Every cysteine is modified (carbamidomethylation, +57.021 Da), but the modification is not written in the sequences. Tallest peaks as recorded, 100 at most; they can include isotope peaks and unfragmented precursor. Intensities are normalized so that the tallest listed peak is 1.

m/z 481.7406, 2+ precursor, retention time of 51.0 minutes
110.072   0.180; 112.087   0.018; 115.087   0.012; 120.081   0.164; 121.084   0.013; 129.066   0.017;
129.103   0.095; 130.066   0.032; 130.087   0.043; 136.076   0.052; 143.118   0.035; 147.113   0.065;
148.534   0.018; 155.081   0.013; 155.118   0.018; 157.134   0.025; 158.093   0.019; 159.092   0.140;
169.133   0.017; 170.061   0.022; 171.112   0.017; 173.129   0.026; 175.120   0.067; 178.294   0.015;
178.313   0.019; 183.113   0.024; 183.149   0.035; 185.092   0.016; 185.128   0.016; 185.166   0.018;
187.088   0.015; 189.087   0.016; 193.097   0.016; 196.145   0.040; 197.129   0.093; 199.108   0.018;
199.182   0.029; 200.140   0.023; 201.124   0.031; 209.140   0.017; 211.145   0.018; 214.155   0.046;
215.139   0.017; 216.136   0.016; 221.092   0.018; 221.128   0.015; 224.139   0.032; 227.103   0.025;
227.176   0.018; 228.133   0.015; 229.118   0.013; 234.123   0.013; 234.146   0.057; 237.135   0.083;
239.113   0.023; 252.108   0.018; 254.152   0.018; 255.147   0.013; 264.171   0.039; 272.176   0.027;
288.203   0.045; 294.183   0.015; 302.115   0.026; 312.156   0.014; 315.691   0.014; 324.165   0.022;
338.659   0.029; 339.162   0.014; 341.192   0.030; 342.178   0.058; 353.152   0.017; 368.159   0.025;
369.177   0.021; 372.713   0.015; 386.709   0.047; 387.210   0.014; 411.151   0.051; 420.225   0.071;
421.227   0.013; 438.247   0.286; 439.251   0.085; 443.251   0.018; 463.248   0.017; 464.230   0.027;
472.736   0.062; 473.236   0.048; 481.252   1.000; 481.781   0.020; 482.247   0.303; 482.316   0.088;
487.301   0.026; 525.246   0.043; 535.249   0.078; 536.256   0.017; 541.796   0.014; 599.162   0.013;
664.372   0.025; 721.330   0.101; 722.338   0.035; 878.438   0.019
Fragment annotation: {"129.103": "y1-H2O", "130.087": "y1-NH3", "147.113": "y1", "159.092": "W immonium", "214.155": "a2", "216.136": "y2-H2O", "224.139": "b2-H2O", "234.146": "y2", "420.225": "y3", "421.227": "y3+i", "472.736": "precursor-H2O^2", "473.236": "precursor-H2O^2+i", "525.246": "b4-H2O", "535.249": "y4", "536.256": "y4+i", "721.330": "y5", "722.338": "y5+i"}
Peptide: QLWDWSK
Est. probability: 99%
Theoretical neutral mass: 961.4658 Da
Cleavages seen: 5 of 6
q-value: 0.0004
Protein: Insulin receptor (INSR, P06213)
Residues: 437-443
Protein's organism: Homo sapiens
Order not fixed by the main ion series: Q1-L2

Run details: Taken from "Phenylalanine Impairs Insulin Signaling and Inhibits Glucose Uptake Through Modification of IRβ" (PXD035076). The sample originates from Homo sapiens. The sample: strain: HepG2; material: cells; genotype: ectopic expression of FLAG-tagged insulin receptor; extract: anti-FLAG immunoprecipitation of insulin receptor, on-bead trypsin digest. Digest: trypsin. Mass spectrometer: Orbitrap Fusion Lumos. Fragmentation method: HCD.